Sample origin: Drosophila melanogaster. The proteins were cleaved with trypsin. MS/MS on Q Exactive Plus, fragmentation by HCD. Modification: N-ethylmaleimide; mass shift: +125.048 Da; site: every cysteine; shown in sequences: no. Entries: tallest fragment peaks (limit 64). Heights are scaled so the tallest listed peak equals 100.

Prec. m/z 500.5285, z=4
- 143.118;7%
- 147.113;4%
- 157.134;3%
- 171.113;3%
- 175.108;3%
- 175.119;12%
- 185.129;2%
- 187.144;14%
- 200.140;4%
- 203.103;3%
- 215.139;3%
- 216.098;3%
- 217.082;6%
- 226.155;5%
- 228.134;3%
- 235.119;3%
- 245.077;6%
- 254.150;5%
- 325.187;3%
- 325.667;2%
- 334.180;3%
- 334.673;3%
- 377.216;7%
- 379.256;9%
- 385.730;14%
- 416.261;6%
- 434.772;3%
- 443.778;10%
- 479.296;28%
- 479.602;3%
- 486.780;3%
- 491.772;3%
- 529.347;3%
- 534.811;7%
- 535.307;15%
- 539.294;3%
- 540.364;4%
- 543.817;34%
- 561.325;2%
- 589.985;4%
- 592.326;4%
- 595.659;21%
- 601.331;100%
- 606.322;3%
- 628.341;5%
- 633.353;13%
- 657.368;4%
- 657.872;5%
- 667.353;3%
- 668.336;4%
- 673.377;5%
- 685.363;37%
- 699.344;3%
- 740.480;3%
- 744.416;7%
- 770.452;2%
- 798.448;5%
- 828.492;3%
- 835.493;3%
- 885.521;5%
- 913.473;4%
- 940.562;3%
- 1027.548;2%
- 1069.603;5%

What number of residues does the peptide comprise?
It has 17 residues.

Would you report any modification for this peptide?
No reportable modification.

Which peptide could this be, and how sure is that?
TLREQGIDEAETVLLRR, near certain

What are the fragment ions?
143.118 internal-GI-28, 171.113 internal-GI, 175.119 y1, 187.144 a2, 215.139 b2, 217.082 internal-DE-28, 245.077 internal-DE, 334.180 b6-18^2, 334.673 b6-17^2, 379.256 y6^2, 434.772 y7-18^2, 443.778 y7^2, 479.296 y8^2, 534.811 y9-18^2, 535.307 y9-17^2, 540.364 y4-17, 543.817 y9^2, 592.326 y10-18^2, 595.659 y15^3, 601.331 y10^2, 628.341 b5, 633.353 y16^3, 657.368 a6, 657.872 y11^2, 667.353 b6-18, 668.336 b6-17, 685.363 b6, 740.480 y6-17, 770.452 a7, 798.448 b7, 913.473 b8, 940.562 y8-17, 1069.603 y9-17

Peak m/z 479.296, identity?
mz=479.296; ion=y8^2; description=the last 8 residues (AETVLLRR), charge 2+